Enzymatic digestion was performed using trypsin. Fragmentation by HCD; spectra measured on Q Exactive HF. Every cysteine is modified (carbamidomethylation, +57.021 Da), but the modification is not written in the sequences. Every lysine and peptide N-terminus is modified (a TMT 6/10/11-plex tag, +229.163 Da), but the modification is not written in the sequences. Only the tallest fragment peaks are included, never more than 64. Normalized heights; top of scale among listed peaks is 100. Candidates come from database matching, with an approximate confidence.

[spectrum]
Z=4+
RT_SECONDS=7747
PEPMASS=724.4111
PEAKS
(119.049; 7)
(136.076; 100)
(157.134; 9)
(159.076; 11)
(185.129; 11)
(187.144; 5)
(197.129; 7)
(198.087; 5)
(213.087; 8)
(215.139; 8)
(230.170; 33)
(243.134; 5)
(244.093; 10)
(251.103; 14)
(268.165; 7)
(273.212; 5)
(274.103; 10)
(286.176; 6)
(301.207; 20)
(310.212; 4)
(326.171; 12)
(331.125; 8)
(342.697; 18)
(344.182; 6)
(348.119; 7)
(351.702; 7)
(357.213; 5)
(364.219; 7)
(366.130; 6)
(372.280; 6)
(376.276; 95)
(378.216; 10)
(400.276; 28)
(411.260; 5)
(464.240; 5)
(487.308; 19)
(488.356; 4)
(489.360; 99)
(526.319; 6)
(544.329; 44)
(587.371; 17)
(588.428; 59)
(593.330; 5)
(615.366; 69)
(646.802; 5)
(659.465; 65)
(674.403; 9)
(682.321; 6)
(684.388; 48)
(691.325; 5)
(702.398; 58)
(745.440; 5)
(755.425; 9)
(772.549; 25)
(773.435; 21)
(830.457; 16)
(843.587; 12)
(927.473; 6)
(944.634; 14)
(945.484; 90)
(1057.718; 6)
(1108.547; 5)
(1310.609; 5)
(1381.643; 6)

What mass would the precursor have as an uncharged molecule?
Subtract 1.00728 from the m/z and multiply the result by 4: 2893.615 Da.

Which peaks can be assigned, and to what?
{"376.276": "y_1", "489.360": "y_2", "588.428": "y_3", "659.465": "y_4", "772.549": "y_5", "843.587": "y_6", "944.634": "y_7", "1057.718": "y_8", "301.207": "b_1", "400.276": "b_2", "487.308": "b_3", "544.329": "b_4", "615.366": "b_5", "702.398": "b_6", "773.435": "b_7", "830.457": "b_8", "945.484": "b_9", "1108.547": "b_10", "1310.609": "b_12", "1381.643": "b_13", "526.319": "b_4-H2O", "684.388": "b_6-H2O", "755.425": "b_7-H2O", "927.473": "b_9-H2O", "273.212": "a_1", "372.280": "a_2", "587.371": "a_5", "674.403": "a_6", "745.440": "a_7", "157.134": "AI-CO internal", "159.076": "AS internal", "185.129": "AI internal", "187.144": "TL-CO internal", "197.129": "TL-H2O internal", "215.139": "TL internal", "243.134": "IE internal", "244.093": "AGD internal", "251.103": "YS internal", "268.165": "LTA-H2O internal", "274.103": "SDA internal", "286.176": "LTA internal", "326.171": "IET-H2O internal", "331.125": "SAGD internal", "344.182": "IET internal", "348.119": "DYS-H2O internal", "357.213": "TAIA internal", "366.130": "DYS internal", "136.076": "imm Y", "230.170": "intact tag"}

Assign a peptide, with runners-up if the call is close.
1. AVSGASAGDYSDAIETLLTAIAVIK, probability 99%

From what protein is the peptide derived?
Cleavage and polyadenylation specificity factor subunit 7 (CPSF7, Q8N684), residues 355 to 379.